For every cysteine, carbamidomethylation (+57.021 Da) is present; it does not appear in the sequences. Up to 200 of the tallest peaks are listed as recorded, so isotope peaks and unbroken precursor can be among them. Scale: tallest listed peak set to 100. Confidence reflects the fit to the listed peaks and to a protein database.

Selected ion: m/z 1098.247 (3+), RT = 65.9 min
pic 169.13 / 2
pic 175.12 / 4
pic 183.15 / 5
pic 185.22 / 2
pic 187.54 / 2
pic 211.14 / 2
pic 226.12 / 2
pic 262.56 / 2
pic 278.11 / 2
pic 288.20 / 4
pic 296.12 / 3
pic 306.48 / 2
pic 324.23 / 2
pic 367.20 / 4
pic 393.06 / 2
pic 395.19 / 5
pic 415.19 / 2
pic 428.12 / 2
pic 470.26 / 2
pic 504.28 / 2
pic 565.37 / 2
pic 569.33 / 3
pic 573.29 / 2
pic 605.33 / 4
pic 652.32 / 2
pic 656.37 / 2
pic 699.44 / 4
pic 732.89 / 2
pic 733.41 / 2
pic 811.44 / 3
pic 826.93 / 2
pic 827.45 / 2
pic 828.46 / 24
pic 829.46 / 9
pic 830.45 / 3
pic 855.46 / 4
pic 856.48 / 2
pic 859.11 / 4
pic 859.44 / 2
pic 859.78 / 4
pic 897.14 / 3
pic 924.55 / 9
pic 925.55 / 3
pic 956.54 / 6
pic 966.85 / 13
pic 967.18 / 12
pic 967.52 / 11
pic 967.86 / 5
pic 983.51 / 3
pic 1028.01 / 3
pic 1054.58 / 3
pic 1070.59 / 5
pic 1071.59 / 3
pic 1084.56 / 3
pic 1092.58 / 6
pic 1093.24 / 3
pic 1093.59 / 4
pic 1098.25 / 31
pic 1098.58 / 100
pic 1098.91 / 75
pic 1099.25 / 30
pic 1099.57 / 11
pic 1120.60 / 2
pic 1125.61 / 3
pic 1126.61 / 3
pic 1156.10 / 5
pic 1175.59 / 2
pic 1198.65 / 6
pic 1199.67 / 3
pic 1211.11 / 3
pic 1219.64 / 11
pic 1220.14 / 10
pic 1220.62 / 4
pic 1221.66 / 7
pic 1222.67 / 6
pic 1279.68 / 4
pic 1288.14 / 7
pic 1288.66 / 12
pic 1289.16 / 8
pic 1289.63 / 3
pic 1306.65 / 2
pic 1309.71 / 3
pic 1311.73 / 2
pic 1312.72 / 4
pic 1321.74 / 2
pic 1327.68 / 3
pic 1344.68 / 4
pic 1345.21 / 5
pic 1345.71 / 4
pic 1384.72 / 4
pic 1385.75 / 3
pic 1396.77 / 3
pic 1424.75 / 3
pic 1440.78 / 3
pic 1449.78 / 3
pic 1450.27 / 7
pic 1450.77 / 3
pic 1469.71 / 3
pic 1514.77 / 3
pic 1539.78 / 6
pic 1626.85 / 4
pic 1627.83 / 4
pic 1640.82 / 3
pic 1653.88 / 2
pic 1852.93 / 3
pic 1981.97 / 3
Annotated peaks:
175.12 → y1
183.15 → internal PI-CO
211.14 → internal PI
278.11 → b3-H2O
288.20 → y2
296.12 → b3
324.23 → internal PIL
367.20 → a4
395.19 → b4
470.26 → y8-NH3²⁺
504.28 → y4
605.33 → b6
656.37 → y11²⁺
811.44 → y7-NH3
826.93 → b17²⁺
828.46 → y7
829.46 → y7 iso1
855.46 → b8
956.54 → y8
983.51 → b10
1028.01 → y18²⁺
1054.58 → b11
1070.59 → y9
1071.59 → y9 iso1
1084.56 → y19²⁺
1092.58 → parent-NH3³⁺
1098.25 → parent³⁺
1098.58 → parent³⁺ iso1
1098.91 → parent³⁺ iso2
1099.25 → parent³⁺ iso3
1125.61 → b12
1126.61 → b12 iso1
1198.65 → y10
1199.67 → y10 iso1
1211.11 → y23-NH3²⁺
1219.64 → y23²⁺
1220.14 → y23²⁺ iso1
1221.66 → b13-NH3
1222.67 → b13-NH3 iso1
1288.14 → y24²⁺
1309.71 → b14
1311.73 → y11
1344.68 → y25²⁺
1424.75 → b15
1440.78 → y12
1449.78 → y27²⁺
1450.27 → y27²⁺ iso1
1450.77 → y27²⁺ iso2
1539.78 → b16
1852.93 → b19
1981.97 → b20
Best match: (-17.03)-QSPVPILHGAAALADDLAEELQNKPLNSEIR - 99%
Theoretical neutral mass: 3291.7099 Da | Backbone bonds with an ion: 22 of 30 | Source protein: MAGUK p55 subfamily member 7 (MPP7, Q5T2T1) | Position in protein: 63-93 | Protein's organism: Homo sapiens | Neutral mass: 3291.719 Da

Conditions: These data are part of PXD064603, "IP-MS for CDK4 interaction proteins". The sample was prepared from Homo sapiens. Recorded for this sample: strain: HEK-293T; material: cells; genotype: Flag empty vector; treatment: anti-Flag immunoprecipitation; time: 48 h after transfection; extract: Flag M2-agarose pull-down, SDS-PAGE. Cleaved with trypsin. Note that the data were acquired on Orbitrap Fusion Lumos with HCD fragmentation.